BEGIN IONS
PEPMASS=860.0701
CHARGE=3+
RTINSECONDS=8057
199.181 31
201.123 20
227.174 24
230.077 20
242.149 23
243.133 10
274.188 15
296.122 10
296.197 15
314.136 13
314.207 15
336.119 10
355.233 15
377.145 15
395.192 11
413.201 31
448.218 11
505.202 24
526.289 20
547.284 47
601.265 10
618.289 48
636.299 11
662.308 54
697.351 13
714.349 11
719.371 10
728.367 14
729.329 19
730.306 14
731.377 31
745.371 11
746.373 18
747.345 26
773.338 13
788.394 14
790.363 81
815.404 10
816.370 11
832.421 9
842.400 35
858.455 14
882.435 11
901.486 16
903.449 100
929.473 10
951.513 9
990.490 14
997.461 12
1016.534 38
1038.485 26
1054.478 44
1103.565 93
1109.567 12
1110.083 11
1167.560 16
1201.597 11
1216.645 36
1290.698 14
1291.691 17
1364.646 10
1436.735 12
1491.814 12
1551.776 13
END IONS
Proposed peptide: ILQSSSEIGYDAM[Oxidation]LGDFVNM[Oxidation]VEK [90%]
Modifications: oxidation on M13 and oxidation on M20
Elemental formula: C111H176N26O40S2
Calculated mass: 2577.1979 Da
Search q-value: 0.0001
Observed mass: 2577.188 Da
Order not fixed by the main ion series: S4-E7, G9-M13, F17-V18, N19-K23
Ion assignments:
199.181: a2
227.174: b2
355.233: b3
618.289: y5-H2O
636.299: y5
745.371: b7
858.455: b8
882.435: y7
990.490: y9-CH4SO
997.461: y8
1054.478: y9
1167.560: y10
Probably co-isolated: NDFQLIGIQDGYLSLLQDSGEVR, 3+, precursor 860.77. Ions: b2 230.077, y2 274.188, b3 377.145, b4 505.202, y5 547.284, y6 662.308, b7 788.394, y7 790.363, y8 903.449, y9 1016.534, y10 1103.565, y11 1216.645, b12 1364.646, y13 1436.735

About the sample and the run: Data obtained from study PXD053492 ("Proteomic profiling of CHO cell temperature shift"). In terms of species, the sample is from Cricetulus griseus. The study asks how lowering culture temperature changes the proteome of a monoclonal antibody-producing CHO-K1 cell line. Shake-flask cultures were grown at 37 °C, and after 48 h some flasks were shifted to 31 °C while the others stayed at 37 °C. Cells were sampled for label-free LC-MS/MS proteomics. Experimental condition: strain: CHO-K1 (monoclonal antibody producing); material: cells; medium: SFM-II; treatment: 37 °C (no shift). The proteins were cleaved with trypsin. These are HCD spectra acquired on Orbitrap Eclipse.